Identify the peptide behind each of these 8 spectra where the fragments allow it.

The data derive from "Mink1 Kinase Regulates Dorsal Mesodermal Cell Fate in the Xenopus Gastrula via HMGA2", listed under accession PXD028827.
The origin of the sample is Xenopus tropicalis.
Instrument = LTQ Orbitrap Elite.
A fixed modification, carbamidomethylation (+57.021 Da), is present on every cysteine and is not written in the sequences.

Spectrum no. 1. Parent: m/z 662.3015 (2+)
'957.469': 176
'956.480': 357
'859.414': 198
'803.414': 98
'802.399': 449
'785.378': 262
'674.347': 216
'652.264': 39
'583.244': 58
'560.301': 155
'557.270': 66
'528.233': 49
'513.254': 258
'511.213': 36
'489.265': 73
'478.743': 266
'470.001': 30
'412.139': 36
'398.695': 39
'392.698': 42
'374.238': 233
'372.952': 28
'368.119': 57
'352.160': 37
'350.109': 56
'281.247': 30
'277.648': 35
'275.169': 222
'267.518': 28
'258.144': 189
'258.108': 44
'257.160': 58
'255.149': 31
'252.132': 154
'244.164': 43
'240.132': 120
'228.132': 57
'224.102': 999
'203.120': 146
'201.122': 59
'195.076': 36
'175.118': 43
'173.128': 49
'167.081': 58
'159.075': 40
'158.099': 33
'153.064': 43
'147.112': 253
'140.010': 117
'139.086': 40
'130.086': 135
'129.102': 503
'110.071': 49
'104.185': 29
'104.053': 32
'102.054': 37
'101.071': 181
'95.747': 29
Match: ISS(ph)PGQNADVQK [firm]
Annotation: 101.071 = imm(Q); 129.102 = y1-H2O; 130.086 = y1-NH3; 147.112 = y1; 173.128 = a2; 201.122 = b2; 228.132 = internal VQ; 257.160 = y2-H2O; 258.144 = y2-NH3; 275.169 = y2; 350.109 = b3-H2O; 368.119 = b3; 374.238 = y3; 392.698 = y7-H2O++; 478.743 = y9++; 489.265 = y4; 513.254 = y10-H3PO4++; 560.301 = y5; 583.244 = internal PGQNAD; 674.347 = y6; 785.378 = y7-NH3; 802.399 = y7; 803.414 = y7 isotope; 859.414 = y8; 956.480 = y9; 957.469 = y9 isotope

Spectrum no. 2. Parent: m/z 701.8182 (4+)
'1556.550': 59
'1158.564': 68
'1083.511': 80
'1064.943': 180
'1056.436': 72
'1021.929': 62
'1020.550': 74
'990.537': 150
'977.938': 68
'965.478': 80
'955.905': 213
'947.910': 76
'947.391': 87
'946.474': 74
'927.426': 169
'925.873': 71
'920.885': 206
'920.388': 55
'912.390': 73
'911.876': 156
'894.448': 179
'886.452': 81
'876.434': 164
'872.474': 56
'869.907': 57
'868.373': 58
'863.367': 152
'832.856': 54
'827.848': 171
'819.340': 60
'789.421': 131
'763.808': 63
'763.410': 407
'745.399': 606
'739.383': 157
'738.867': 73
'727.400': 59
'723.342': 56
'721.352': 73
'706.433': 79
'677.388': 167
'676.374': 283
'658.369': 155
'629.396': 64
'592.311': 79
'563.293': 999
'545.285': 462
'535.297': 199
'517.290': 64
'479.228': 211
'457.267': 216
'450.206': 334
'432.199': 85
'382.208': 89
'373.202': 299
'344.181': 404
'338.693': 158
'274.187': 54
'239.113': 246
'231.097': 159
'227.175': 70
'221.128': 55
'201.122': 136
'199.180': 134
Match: no confident match

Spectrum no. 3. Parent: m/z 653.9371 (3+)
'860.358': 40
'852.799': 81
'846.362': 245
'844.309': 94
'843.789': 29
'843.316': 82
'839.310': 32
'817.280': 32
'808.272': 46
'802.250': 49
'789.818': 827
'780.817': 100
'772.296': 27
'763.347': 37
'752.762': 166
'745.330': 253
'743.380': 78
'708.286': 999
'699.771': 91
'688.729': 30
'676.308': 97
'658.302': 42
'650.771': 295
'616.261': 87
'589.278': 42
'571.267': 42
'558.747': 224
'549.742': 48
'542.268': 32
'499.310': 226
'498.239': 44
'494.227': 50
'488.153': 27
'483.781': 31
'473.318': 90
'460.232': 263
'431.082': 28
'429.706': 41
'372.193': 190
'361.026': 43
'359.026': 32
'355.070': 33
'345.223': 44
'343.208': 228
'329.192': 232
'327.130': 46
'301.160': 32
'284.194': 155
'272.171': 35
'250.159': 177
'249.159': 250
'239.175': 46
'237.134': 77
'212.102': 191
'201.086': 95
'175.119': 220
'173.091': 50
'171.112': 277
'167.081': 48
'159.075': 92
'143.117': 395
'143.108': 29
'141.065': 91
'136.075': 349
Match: GLLYDS(ph)DEEDEDRPAR [firm]
Annotation: 136.075 = imm(Y); 143.117 = a2; 171.112 = b2; 175.119 = y1; 250.159 = y4++; 284.194 = b3; 343.208 = y3; 372.193 = y6++; 429.706 = y7++; 494.227 = y8++; 499.310 = y4; 549.742 = y9-H2O++; 558.747 = y9++; 616.261 = y10++; 650.771 = y11-H3PO4++; 708.286 = y12-H3PO4++; 743.380 = y6; 789.818 = y13-H3PO4++; 844.309 = b7; 846.362 = y14-H3PO4++

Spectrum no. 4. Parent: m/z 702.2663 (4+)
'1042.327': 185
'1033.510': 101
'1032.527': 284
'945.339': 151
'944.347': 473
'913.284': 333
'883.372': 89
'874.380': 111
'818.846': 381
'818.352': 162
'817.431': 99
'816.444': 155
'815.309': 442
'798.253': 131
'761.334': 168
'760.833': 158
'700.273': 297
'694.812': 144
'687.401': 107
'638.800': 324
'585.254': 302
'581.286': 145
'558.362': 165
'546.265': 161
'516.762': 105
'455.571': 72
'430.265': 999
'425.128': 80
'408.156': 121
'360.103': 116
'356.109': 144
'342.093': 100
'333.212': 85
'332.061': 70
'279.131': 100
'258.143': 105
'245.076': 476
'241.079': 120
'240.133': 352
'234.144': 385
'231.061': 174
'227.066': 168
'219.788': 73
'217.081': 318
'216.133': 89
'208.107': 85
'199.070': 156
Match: KEES(ph)EDDEEDDEDESEEEKPVSK [firm]
Annotation: 199.070 = internal ES-H2O; 216.133 = y2-H2O; 217.081 = internal ES; 227.066 = internal ED-H2O; 231.061 = internal DD; 234.144 = y2; 240.133 = b2-H2O; 245.076 = internal ED; 258.143 = b2; 333.212 = y3; 342.093 = internal EDD-H2O; 360.103 = internal EDD; 408.156 = b7-H3PO4++; 430.265 = y4; 516.762 = y9++; 558.362 = y5; 581.286 = y10++; 585.254 = b5-H3PO4; 638.800 = y11++; 687.401 = y6; 694.812 = y12-NH3++; 700.273 = b6-H3PO4; 760.833 = y13++; 761.334 = y13++ isotope; 798.253 = b6; 815.309 = b7-H3PO4; 816.444 = y7; 818.352 = y14++; 913.284 = b7; 944.347 = b8-H3PO4; 945.339 = b8-H3PO4 isotope; 1032.527 = y9; 1042.327 = b8

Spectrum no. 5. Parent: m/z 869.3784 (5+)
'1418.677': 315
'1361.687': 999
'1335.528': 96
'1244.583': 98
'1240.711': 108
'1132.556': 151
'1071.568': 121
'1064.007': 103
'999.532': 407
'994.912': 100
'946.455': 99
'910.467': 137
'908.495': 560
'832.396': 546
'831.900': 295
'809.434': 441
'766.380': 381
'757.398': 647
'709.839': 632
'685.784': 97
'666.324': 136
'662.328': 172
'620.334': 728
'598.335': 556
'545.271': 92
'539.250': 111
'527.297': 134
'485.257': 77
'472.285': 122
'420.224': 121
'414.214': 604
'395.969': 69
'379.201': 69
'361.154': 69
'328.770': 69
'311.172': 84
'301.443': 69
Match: unidentified

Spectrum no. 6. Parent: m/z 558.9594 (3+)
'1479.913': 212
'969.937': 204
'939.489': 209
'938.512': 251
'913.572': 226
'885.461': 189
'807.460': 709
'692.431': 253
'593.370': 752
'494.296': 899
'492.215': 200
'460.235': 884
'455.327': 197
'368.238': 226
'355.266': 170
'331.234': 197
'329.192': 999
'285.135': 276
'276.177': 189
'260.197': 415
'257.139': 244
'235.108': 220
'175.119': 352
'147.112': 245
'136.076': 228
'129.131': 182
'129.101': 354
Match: RKT(ph)VTAMDVVYALK [fair]; alternatively RKTVT(ph)AMDVVYALK [speculative]
Same sequence; the site is what is uncertain.
Annotation (top candidate): 129.101 = y1-H2O; 136.076 = imm(Y); 147.112 = y1; 235.108 = internal YA; 260.197 = y2; 331.234 = y3; 368.238 = b3-H3PO4; 492.215 = b8++; 494.296 = y4; 593.370 = y5; 692.431 = y6; 807.460 = y7; 885.461 = b8-H3PO4; 938.512 = y8

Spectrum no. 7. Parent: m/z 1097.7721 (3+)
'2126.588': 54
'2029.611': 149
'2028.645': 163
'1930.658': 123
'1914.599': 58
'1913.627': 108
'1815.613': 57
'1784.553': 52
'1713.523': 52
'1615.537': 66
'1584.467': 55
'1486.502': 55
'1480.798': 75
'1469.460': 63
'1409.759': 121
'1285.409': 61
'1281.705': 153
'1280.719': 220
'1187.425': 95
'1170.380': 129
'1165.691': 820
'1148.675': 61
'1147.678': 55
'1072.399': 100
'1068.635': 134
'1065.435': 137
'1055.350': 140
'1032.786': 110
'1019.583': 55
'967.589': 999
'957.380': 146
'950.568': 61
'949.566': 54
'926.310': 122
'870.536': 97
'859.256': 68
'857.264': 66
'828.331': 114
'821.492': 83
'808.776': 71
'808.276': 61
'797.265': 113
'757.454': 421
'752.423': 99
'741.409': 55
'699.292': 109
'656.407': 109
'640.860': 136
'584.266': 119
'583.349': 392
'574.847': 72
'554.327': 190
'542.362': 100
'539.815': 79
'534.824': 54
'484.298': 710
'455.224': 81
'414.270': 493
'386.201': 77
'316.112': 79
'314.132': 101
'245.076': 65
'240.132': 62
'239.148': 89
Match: KQES(ph)EDEEDDS(ph)DDEAEDPTPITNKPVAK [firm]
Annotation: 239.148 = b2-H2O; 240.132 = b2-NH3; 245.076 = internal ED; 314.132 = internal DPT; 316.112 = internal DEA; 386.201 = b3; 414.270 = y4; 455.224 = b4-H3PO4; 484.298 = y9++; 534.824 = y10++; 542.362 = y5; 554.327 = internal PITNK; 583.349 = y11++; 584.266 = b5-H3PO4; 640.860 = y12++; 656.407 = y6; 699.292 = b6-H3PO4; 757.454 = y7; 797.265 = b6; 828.331 = b7-H3PO4; 857.264 = b14-H3PO4++; 870.536 = y8; 926.310 = b7; 950.568 = y9-NH3; 957.380 = b8-H3PO4; 967.589 = y9; 1055.350 = b8; 1068.635 = y10; 1072.399 = b9-H3PO4; 1147.678 = y11-H2O; 1148.675 = y11-NH3; 1165.691 = y11; 1170.380 = b9; 1187.425 = b10-H3PO4; 1280.719 = y12; 1281.705 = y12 isotope; 1285.409 = b10; 1409.759 = y13; 1469.460 = b12-H3PO4; 1480.798 = y14; 1584.467 = b13-H3PO4; 1713.523 = b14-H3PO4; 1784.553 = b15-H3PO4; 2028.645 = b17-H3PO4; 2126.588 = b17

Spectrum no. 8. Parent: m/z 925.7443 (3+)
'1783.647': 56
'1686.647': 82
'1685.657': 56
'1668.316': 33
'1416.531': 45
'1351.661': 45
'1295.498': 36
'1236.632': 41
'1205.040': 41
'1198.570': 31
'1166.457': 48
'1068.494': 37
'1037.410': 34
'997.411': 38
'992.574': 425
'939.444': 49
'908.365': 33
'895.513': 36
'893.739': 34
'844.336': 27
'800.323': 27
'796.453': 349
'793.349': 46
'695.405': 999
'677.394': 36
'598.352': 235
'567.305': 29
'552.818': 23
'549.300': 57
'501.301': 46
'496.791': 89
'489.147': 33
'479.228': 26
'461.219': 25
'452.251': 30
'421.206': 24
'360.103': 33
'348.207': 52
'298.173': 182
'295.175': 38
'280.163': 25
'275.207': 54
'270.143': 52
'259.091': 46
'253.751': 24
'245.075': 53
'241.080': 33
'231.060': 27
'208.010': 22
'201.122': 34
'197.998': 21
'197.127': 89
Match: SLS(ph)PKAEDEEEEDDEPVTPPPEKK [good]
Annotation: 197.127 = internal PV; 201.122 = b2; 231.060 = internal DD; 241.080 = internal EE-H2O; 245.075 = internal ED; 259.091 = internal EE; 270.143 = b3-H3PO4; 275.207 = y2; 280.163 = internal PVT-H2O; 298.173 = internal PVT; 348.207 = y6++; 360.103 = internal EDD; 421.206 = internal PPPE; 452.251 = internal PPEK; 489.147 = internal EEDD; 496.791 = y9++; 501.301 = y4; 549.300 = internal PPPEK; 598.352 = y5; 677.394 = y6-H2O; 695.405 = y6; 793.349 = b7; 796.453 = y7; 895.513 = y8; 908.365 = b8; 939.444 = b9-H3PO4; 992.574 = y9; 1037.410 = b9; 1166.457 = b10; 1236.632 = y11; 1295.498 = b11; 1351.661 = y12; 1685.657 = b15-H3PO4; 1686.647 = b15-H3PO4 isotope; 1783.647 = b15